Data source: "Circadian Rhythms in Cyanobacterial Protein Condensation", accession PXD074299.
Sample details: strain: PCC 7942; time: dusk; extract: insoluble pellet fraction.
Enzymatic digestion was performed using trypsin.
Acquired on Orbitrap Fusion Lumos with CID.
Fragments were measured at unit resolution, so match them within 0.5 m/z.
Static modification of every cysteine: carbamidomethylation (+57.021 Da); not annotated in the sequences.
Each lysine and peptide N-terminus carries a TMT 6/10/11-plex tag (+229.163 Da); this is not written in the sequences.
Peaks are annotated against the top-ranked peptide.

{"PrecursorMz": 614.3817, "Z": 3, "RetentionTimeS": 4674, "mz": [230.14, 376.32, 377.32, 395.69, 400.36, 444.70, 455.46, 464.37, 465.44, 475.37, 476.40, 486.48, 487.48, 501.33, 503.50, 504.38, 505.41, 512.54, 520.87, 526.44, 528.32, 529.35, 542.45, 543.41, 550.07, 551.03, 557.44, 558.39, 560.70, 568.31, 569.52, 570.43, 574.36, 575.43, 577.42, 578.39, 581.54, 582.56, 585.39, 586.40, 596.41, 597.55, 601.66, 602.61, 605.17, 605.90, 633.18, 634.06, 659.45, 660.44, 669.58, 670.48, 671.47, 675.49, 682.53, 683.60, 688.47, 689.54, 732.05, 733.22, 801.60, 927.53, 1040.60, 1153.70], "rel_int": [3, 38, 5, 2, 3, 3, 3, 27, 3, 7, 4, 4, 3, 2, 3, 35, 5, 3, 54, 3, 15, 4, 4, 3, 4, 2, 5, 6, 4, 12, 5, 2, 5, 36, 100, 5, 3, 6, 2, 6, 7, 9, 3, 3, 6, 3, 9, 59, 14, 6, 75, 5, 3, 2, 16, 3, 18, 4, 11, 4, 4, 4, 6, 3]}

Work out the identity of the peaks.
y1 376.32 | y1 M+1 377.32 | b8²⁺ 464.37 | y2 504.38 | y2 M+1 505.41 | b9²⁺ 520.87 | b4 542.45 | y3-NH3 558.39 | b10-H2O²⁺ 568.31 | y3 575.43 | b10²⁺ 577.42 | b11²⁺ 634.06 | b12²⁺ 669.58 | y4 688.47 | y4 M+1 689.54 | y5 801.60 | b8 927.53 | b9 1040.60 | b10 1153.70

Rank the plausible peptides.
  GAIAEGQALILAQK: 0.99

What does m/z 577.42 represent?
Identity of m/z 577.42: b10²⁺ - the first 10 residues (GAIAEGQALI), charge 2+.

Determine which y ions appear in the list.
y1, y2, y3, y4 and y5.

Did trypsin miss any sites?
None were missed.